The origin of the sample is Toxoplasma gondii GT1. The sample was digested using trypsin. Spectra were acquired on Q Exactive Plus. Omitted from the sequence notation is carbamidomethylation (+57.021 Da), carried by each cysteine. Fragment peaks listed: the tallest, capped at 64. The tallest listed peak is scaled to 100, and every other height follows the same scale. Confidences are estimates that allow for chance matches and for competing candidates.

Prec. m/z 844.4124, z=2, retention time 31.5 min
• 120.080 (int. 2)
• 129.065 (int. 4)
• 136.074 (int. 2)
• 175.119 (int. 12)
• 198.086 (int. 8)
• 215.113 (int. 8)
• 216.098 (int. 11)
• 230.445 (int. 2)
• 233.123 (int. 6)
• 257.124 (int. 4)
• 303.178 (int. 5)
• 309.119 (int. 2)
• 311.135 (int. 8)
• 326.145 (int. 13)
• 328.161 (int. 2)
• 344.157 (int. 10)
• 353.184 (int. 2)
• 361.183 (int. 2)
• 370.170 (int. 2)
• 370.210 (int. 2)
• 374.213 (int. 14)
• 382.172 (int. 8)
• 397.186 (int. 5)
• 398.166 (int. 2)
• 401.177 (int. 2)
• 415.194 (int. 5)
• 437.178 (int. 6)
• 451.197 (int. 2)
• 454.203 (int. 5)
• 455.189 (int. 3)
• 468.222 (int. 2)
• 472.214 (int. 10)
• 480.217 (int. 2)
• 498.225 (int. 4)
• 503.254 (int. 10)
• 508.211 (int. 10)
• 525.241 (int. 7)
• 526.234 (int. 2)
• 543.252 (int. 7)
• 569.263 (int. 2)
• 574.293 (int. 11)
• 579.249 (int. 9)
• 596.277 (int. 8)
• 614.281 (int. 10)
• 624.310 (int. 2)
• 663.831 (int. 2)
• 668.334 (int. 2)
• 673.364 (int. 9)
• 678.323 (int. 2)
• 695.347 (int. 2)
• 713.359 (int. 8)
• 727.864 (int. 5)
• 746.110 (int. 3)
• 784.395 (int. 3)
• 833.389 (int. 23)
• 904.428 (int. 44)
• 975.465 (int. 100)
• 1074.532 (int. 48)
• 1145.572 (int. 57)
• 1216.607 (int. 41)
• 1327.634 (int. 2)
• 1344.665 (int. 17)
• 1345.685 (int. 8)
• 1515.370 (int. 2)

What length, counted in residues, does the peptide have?
Length: 17 residues.

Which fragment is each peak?
* 129.07 = b2
* 175.12 = y1
* 198.09 = b3-H2O
* 216.10 = b3
* 257.12 = internal QQ
* 303.18 = y2
* 326.15 = b4-H2O
* 328.16 = internal QQA
* 344.16 = b4
* 370.21 = internal QAAV
* 374.21 = y3
* 401.18 = internal GSQQ
* 415.19 = internal SQQA
* 454.20 = b5-H2O
* 455.19 = b5-NH3
* 472.21 = b5
* 503.25 = y4
* 525.24 = b6-H2O
* 543.25 = b6
* 574.29 = y5
* 596.28 = b7-H2O
* 614.28 = b7
* 663.83 = y13-H2O++
* 673.36 = y6
* 695.35 = b8-H2O
* 713.36 = b8
* 727.86 = y14-H2O++
* 784.40 = b9
* 833.39 = y7
* 904.43 = y8
* 975.47 = y9
* 1074.53 = y10
* 1145.57 = y11
* 1216.61 = y12
* 1327.63 = y13-NH3
* 1344.67 = y13

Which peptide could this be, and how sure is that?
AGSQQAAVAACVAEAQR
Chance of being right: 99%
Lower-ranked matches: n/a